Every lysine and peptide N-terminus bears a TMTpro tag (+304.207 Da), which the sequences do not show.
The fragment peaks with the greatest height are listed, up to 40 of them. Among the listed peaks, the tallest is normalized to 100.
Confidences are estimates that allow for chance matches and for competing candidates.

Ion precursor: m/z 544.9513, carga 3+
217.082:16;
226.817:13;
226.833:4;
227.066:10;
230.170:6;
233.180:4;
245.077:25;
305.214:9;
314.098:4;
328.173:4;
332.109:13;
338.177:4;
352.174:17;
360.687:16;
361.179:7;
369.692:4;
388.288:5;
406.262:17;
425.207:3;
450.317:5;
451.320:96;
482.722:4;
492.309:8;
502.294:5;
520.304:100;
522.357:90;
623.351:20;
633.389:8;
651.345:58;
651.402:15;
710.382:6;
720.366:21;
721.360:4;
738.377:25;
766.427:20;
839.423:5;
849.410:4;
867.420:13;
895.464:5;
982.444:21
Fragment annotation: internal SE = 217.082; internal ED-H2O = 227.066; internal ED = 245.077; intact tag = 305.214; internal SED-H2O = 314.098; y6+++ = 328.173; internal SED = 332.109; b1+ = 406.262; y1+ = 451.320; a2+ = 492.309; b2-H2O+ = 502.294; b2+ = 520.304; y2+ = 522.357; a3+ = 623.351; y3-H2O+ = 633.389; b3+ = 651.345; y3+ = 651.402; a4+ = 710.382; b4-H2O+ = 720.366; b4+ = 738.377; y4+ = 766.427; a5+ = 839.423; b5-H2O+ = 849.410; b5+ = 867.420; y5+ = 895.464; b6+ = 982.444
Assignment: TNMSEDEAK [99%]
Modifications: only the fixed ones
Mass error: -0.1 ppm
Matched intensity: 87%
Bonds covered: 8 of 8
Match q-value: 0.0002
From protein: Putative arginase (Bd0356, Q6MQV0)
Protein's organism: Bdellovibrio bacteriovorus
Neutral mass: 1631.832 Da
Order not fixed by the main ion series: none

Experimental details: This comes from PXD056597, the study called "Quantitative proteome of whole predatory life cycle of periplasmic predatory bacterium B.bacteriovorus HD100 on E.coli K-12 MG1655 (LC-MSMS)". The sample derives from Bdellovibrio bacteriovorus HD100. Recorded for this sample: strain: HD100 and K-12 MG1655; material: cell pellet; genotype: wild type; medium: Ca/HEPES buffer. Protease: trypsin. Mass spectrometer used: Orbitrap Fusion Lumos.